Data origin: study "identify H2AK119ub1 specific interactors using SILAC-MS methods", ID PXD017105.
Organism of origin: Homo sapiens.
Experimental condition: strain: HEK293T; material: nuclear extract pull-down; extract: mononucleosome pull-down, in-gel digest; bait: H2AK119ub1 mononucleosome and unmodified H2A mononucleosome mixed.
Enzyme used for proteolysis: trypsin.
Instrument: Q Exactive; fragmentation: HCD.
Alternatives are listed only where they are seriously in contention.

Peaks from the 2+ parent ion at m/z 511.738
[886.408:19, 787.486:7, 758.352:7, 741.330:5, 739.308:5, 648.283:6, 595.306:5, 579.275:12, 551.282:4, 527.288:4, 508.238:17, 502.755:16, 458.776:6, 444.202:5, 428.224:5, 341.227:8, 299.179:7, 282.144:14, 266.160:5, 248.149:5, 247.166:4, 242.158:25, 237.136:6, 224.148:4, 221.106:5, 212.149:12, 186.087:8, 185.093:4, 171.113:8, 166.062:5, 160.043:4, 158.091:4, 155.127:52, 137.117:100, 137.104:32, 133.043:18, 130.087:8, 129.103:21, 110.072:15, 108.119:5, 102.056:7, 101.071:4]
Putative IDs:
- R(+10)DPEAC(cam)EK(+8) | confident
Modified residues: a heavy SILAC label on R1, carbamidomethylation on C6 and a heavy SILAC label on K8; Molecular formula: C27[13C]12H65N7[15N]6O16S; Theoretical neutral mass: 1021.4618 Da; Matched intensity: 48%; Bond coverage: 5 of 7; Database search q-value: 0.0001; Organism: Homo sapiens; Observed mass: 1021.461 Da; Residues the ladder does not order: R1-D2, P3-E4
What each peak is: 102.056 is imm. E | 133.043 is imm. C(cam) | 137.117 is y1-H2O | 155.127 is y1 | 266.160 is y2-H2O | 282.144 is b2 | 444.202 is y3 | 508.238 is b4 | 551.282 is a5 | 579.275 is b5 | 739.308 is b6 | 741.330 is y6